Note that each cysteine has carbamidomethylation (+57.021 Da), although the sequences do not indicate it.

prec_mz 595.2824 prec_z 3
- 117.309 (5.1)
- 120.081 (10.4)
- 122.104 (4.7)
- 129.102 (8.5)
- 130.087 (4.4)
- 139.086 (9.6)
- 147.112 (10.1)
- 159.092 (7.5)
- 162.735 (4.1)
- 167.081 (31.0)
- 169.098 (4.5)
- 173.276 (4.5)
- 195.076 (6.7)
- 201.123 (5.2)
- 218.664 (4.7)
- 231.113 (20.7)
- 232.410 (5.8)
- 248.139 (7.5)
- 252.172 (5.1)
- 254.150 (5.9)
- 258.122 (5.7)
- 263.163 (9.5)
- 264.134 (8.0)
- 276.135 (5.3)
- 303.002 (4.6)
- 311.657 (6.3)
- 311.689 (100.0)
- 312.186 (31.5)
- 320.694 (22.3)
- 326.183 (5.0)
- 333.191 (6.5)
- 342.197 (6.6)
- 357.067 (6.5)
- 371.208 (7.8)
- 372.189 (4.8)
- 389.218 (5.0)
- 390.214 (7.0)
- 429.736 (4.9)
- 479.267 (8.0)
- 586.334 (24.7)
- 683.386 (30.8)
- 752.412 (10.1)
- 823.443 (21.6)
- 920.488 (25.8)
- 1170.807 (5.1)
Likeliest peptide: QFLIS(+79.97)PPAS(+79.97)PPVGWK
Confidence: almost certain
Formula: C79H120N18O25P2
Monoisotopic mass: 1782.8147 Da
Intensity explained: 40%
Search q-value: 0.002
Observed mass: 1782.825 Da
Fragment ions:
y1+ 147.112
y2+ 333.191
y3+ 390.214
y5+ 586.334
y6+ 683.386
y6++ 342.197
b2+ 276.135
b3+ 389.218
y1-H2O+ 129.102
y1-NH3+ 130.087
y7-H3PO4+ 752.412
y8-H3PO4+ 823.443
y9-H3PO4+ 920.488
b2-H2O+ 258.122
b3-H2O+ 371.208
b3-NH3+ 372.189
a2+ 248.139
PVG internal 254.150
imm(F) 120.081
imm(W) 159.092

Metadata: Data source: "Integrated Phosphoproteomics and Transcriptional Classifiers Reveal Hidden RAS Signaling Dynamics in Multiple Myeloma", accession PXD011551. Sample: Homo sapiens. Recorded for this sample: health: multiple myeloma; strain: AMO-1; extract: phosphopeptide enrichment (Fe3+-IMAC). The digesting enzyme was trypsin. The measurements used Q Exactive Plus as the mass spectrometer and HCD for fragmentation.